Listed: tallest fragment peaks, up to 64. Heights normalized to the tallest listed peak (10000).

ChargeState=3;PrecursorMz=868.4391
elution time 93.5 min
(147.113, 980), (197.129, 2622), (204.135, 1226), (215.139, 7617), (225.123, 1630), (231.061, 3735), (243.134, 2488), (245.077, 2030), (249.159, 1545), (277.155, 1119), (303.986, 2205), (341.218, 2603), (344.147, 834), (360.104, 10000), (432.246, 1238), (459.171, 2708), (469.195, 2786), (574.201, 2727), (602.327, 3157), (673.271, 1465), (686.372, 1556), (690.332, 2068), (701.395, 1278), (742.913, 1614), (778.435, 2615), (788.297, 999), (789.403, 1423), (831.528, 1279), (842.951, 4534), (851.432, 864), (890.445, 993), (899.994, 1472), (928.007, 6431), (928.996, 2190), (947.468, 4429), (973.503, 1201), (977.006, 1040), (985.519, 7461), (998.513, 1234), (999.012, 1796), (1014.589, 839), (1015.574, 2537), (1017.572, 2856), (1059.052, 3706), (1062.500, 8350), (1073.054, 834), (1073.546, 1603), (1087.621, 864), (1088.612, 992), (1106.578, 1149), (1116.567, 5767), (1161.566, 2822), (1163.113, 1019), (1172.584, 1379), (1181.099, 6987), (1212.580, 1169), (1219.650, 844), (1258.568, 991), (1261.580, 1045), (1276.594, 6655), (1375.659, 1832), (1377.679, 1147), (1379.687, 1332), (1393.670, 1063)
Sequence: EIEDFDGLEALRLEGNTVGVEAAR
How sure: 0.99
Other candidates: n/a
Molecular formula: C111H179N31O41 | Share of listed intensity explained: 41% | Backbone bonds with an ion: 12 of 23 | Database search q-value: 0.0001 | From protein: Ran GTPase-activating protein 1 (RANGAP1, A0A3Q1NF03) | Protein positions: 76-99 | Protein's organism: Bos taurus
Fragment assignments:
y6 602.33
y7 701.40
y10 973.50
y13(2+) 686.37
y14(2+) 742.91
y15(2+) 778.44
y16(2+) 842.95
y18(2+) 928.01
y19(2+) 985.52
y20(2+) 1059.05
y21(2+) 1116.57
y22(2+) 1181.10
b2 243.13
y19-17(2+) 977.01
y22-17(2+) 1172.58
b2-18 225.12
b4-18 469.20
a2 215.14
int. ED 245.08

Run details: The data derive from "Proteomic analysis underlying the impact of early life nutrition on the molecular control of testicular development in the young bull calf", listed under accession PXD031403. Organism of origin: Bos taurus. Sample conditions: material: testes parenchyma. The proteins were cleaved with trypsin. Acquisition: HCD on Q Exactive.